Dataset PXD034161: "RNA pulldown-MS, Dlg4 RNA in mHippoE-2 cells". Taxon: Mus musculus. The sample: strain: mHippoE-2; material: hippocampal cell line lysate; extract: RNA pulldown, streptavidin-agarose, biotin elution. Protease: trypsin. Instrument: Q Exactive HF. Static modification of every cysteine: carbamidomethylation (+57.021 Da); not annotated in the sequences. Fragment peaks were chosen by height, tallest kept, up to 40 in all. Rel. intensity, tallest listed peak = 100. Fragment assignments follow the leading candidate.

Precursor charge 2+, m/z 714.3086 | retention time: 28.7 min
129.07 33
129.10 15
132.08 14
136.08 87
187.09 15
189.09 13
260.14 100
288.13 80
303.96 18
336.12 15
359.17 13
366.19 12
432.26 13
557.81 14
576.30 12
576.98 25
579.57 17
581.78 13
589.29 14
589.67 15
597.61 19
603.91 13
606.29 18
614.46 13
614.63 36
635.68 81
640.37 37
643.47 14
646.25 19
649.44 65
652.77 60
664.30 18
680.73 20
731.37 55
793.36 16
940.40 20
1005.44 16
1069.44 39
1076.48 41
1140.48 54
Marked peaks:
y7: 793.36
y8 +M[Oxidation]: 940.40
y9 +E: 1069.44
y10 +A: 1140.48
b2 +TW: 288.13
b3 +A: 359.17
y1-H2O: 129.10
y9-CH4SO: 1005.44
y10-CH4SO: 1076.48
a2: 260.14
Likeliest peptide: TWAEM[Oxidation]SQTSNEK [90%]
Mass error: -0.6 ppm
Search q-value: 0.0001
Protein match: WD repeat-containing protein 76 (Wdr76, A6PWY4)
Position in protein: 271-282
Taxon: Mus musculus